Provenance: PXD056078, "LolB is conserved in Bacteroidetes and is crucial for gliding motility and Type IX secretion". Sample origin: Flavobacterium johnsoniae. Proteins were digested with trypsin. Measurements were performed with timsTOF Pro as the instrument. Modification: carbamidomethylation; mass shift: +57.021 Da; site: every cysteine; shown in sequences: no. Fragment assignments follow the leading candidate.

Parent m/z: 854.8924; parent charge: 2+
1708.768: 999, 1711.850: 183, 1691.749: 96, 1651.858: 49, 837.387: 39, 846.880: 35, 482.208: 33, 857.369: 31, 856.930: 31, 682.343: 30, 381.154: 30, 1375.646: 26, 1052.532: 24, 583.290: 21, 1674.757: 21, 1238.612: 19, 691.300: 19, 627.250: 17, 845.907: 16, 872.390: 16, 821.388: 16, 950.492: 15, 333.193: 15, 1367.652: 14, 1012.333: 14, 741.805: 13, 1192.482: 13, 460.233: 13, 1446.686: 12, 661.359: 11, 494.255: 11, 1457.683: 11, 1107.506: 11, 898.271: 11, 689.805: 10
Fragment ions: y2 (333.19) | y7 (837.39) | y8 (950.49) | y12 (1457.68) | b3 (381.15) | b4 (482.21) | b7 (872.39) | b5-H2O (627.25)
Top candidate: NHETYNIGGFNEWK
Conf.: highly likely
Mods: none
Precursor error: +3.6 ppm
Matched intensity: 9%
Bonds covered: 6 of 13
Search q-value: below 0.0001
Observed mass: 1707.770 Da
Residues whose order the peaks leave open: N1-H2, Y5-N6, G8-E12, W13-K14